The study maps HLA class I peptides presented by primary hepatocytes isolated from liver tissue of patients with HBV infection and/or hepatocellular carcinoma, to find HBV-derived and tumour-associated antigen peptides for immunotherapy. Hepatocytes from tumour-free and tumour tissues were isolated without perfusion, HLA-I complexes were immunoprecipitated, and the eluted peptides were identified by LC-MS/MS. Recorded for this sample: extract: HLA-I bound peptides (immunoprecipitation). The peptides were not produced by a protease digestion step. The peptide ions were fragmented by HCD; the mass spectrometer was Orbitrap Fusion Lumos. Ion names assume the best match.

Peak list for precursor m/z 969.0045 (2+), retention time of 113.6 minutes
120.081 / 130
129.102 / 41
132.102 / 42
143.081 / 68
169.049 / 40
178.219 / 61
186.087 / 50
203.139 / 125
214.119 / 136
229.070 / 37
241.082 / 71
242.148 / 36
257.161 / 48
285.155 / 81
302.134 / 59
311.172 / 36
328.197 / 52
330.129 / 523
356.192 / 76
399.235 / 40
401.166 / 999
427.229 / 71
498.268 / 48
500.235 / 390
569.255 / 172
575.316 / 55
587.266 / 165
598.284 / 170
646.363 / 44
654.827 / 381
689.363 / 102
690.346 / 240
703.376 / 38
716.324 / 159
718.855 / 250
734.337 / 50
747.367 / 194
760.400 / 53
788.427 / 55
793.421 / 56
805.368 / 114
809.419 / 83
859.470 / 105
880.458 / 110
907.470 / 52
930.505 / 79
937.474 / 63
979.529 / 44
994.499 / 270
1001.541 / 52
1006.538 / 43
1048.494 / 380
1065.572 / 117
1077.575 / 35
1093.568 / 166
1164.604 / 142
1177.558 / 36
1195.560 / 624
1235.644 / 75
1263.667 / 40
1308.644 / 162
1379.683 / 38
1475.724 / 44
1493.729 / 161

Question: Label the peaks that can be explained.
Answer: imm(F) = 120.08 | y1 = 132.10 | internal-AA = 143.08 | internal-AGG = 186.09 | y2 = 203.14 | internal-GGV = 214.12 | b2-H2O = 241.08 | internal-AAV = 242.15 | internal-AGGV = 285.16 | a3 = 302.13 | b3 = 330.13 | b4 = 401.17 | b5 = 500.24 | b6-H2O = 569.26 | b6 = 587.27 | b11^2 = 598.28 | b12^2 = 654.83 | b13^2 = 690.35 | b7-H2O = 716.32 | b14^2 = 718.86 | b7 = 734.34 | b15^2 = 747.37 | b8 = 805.37 | b10 = 1048.49 | b11-H2O = 1177.56 | b11 = 1195.56 | b12 = 1308.64 | b13 = 1379.68 | b15-H2O = 1475.72 | b15 = 1493.73

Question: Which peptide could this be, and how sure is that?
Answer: [+42.0106]-TDAAVSFAKDFLAGGVAAAI (99%)

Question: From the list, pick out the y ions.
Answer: y1 and y2.

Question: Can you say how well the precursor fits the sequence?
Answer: The mass error is +0.1 ppm, as the calculated m/z is 969.0044.

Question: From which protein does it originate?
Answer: ADP/ATP translocase 2 (SLC25A5, P05141), residues 2 to 21.

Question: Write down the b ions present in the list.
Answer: b3, b4, b5, b6, b7, b8, b10, b11, b12, b13, b14 and b15.